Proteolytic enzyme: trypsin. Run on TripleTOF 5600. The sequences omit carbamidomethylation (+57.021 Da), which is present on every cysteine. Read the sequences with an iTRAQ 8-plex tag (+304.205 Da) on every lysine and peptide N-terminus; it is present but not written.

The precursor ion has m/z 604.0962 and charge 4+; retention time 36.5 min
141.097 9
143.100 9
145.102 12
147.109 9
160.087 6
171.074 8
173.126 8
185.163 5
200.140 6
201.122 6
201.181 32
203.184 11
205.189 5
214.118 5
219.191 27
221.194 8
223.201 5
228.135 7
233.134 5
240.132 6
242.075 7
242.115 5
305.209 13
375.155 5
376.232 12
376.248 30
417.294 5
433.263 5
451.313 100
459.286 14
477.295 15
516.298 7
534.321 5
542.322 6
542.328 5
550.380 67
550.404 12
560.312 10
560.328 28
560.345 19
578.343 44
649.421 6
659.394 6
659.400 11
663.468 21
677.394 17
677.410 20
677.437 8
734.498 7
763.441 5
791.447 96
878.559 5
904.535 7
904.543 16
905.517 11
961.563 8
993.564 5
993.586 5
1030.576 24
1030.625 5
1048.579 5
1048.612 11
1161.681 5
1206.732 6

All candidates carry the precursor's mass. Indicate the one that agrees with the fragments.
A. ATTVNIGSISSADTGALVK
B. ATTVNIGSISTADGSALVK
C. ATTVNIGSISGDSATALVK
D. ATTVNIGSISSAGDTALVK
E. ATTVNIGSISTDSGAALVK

Answer: B, ATTVNIGSISTADGSALVK. How many b and y ions does each candidate match? 13 for A, 15 for B, 13 for C, 13 for D and 13 for E.

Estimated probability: 0.99
Peak annotations: internal-TV-CO 173.126, internal-NI-CO 200.140, internal-TV 201.122, internal-VN 214.118, internal-NI 228.135, intact tag 305.209, b1+ 376.248, y1+ 451.313, b2-H2O+ 459.286, b2+ 477.295, y2+ 550.380, b3-H2O+ 560.328, b3+ 578.343, b4-H2O+ 659.400, y3+ 663.468, b4+ 677.410, y4+ 734.498, b5+ 791.447, y6+ 878.559, b6+ 904.543, b7+ 961.563, y7+ 993.586, b8-H2O+ 1030.576, b8+ 1048.579, b9+ 1161.681